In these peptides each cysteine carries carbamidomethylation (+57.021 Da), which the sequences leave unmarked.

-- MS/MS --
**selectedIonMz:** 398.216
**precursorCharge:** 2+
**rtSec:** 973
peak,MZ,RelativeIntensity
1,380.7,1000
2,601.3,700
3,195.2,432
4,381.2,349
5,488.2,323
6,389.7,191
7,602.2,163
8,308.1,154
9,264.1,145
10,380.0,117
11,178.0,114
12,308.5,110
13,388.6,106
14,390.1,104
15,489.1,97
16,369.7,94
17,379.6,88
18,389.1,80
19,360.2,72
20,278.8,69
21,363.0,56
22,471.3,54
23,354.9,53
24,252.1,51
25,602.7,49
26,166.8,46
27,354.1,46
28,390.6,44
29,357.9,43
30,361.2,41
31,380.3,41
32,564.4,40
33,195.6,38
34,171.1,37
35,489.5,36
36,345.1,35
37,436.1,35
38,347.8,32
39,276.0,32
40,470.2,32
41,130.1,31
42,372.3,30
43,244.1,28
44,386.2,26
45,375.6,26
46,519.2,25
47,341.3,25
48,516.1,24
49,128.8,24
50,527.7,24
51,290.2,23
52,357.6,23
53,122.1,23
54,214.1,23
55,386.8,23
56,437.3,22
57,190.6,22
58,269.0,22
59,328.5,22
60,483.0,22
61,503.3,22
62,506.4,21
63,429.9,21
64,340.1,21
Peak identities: y3 at 360.2, y4 at 488.2, y5 at 601.3, y6 2+ at 369.7, b2 at 195.2, b3 at 308.1, y2-H2O at 214.1, y4-NH3 at 471.3, b3-H2O at 290.2, y4 13C at 489.1, y5 13C at 602.2
Possible peptides:
1. GHLQQGR - 99%
Chemical formula: C32H54N14O10
Monoisotopic mass: 794.4147 Da
Cleavages seen: 4 of 6
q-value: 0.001
Neutral mass: 794.417 Da

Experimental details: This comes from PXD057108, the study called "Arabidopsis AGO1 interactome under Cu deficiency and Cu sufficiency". The material is from Arabidopsis thaliana. Seedlings grown 12 days on Cu-sufficient or Cu-deficient plates; TST-AGO1 complexes purified on Strep-Tactin XT; short SDS-PAGE, in-gel trypsin digestion, C18 desalting; nanoLC C18 60 min gradient, Orbitrap Fusion positive DDA Top50 with CID ion-trap MS/MS. The protein sample was treated with trypsin for digestion. Spectra were acquired by CID fragmentation; the instrument was Orbitrap Fusion. MS2 resolution: low (0.5 m/z tolerance).